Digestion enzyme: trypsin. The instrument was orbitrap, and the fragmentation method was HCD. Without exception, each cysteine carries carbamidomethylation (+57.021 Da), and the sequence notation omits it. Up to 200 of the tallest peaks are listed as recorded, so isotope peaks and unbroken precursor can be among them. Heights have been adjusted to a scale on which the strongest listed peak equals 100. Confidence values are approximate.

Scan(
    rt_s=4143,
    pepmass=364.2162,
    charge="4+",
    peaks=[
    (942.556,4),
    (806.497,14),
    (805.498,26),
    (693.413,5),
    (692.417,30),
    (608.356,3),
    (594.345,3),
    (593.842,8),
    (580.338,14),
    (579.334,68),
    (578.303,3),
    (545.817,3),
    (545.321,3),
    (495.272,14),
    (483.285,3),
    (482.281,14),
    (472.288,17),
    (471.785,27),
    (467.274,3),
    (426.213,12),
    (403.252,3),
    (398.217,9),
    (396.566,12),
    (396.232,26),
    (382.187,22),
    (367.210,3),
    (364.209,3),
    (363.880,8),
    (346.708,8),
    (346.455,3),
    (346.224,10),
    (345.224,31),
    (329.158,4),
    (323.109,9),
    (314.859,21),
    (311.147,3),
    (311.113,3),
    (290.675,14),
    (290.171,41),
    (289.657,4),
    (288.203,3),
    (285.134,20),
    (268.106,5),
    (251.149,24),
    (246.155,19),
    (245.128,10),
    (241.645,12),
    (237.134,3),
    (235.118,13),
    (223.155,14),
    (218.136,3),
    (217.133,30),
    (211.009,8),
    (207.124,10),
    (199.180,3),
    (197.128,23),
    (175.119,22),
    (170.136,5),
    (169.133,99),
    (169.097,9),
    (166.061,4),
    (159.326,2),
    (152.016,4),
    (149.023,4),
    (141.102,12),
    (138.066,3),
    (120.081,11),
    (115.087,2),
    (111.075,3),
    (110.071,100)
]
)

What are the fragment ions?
{"175.119": "y1", "246.155": "y2", "345.224": "y3", "482.281": "y4", "241.645": "y4^2+", "579.334": "y5", "290.171": "y5^2+", "692.417": "y6", "346.708": "y6^2+", "805.498": "y7", "403.252": "y7^2+", "942.556": "y8", "471.785": "y8^2+", "314.859": "y8^3+", "545.321": "y9^2+", "593.842": "y10^2+", "396.232": "y10^3+", "346.455": "y12^4+", "169.097": "b2", "141.102": "a2", "169.133": "internal-PV-28", "197.128": "internal-PV", "207.124": "internal-PH-28", "217.133": "internal-PF-28", "223.155": "internal-HL-28", "235.118": "internal-PH", "237.134": "internal-HV", "245.128": "internal-PF", "251.149": "internal-HL", "285.134": "internal-FH", "382.187": "internal-PFH", "398.217": "internal-FHL", "495.272": "internal-PFHL", "578.303": "internal-PVPFH", "608.356": "internal-PFHLL", "110.071": "H immonium", "120.081": "F immonium", "111.075": "H immonium M+1", "170.136": "internal-PV-28 M+1", "218.136": "internal-PF-28 M+1", "290.675": "y5^2+ M+1", "346.224": "y3 M+1", "396.566": "y10^3+ M+1", "472.288": "y8^2+ M+1", "483.285": "y4 M+1", "580.338": "y5 M+1", "594.345": "y10^2+ M+1", "806.497": "y7 M+1"}

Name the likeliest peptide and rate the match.
1) APVPFHLLPHVAR (prob. 0.99)